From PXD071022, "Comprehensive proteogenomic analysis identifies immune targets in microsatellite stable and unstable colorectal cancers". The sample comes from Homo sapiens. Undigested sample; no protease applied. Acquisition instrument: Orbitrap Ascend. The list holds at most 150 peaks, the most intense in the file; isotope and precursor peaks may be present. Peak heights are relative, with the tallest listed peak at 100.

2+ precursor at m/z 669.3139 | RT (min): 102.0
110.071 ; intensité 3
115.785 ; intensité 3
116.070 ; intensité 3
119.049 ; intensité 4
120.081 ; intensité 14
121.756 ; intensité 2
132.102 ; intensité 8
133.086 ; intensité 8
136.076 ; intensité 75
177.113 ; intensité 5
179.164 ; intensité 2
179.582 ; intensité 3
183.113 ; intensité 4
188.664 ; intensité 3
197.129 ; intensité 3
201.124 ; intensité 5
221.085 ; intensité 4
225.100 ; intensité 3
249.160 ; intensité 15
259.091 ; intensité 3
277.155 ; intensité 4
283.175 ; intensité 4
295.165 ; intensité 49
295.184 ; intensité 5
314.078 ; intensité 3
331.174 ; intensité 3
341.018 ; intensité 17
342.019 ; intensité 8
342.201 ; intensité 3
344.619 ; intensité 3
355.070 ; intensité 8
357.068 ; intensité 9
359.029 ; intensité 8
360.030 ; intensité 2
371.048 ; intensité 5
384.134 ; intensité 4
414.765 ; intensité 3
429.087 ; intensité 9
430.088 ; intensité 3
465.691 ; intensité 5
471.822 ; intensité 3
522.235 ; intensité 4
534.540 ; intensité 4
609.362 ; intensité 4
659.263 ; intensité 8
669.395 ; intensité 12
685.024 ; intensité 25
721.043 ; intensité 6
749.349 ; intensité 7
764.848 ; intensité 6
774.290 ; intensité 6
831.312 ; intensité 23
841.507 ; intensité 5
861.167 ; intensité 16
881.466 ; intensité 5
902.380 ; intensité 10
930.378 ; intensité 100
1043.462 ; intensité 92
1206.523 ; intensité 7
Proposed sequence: MHDFQDGVLYL (99%)
Monoisotopic mass: 1336.6122 Da
Precursor error: +0.8 ppm
Protein's organism: Homo sapiens
Precursor neutral mass: 1336.613 Da
What each peak is:
110.071 → imm H
120.081 → imm F
132.102 → y1
136.076 → imm Y
277.155 → y2-H2O
295.165 → y2
384.134 → b3
465.691 → b8(2+)
522.235 → b9(2+)
659.263 → b5
774.290 → b6
831.312 → b7
902.380 → a8
930.378 → b8
1043.462 → b9
1206.523 → b10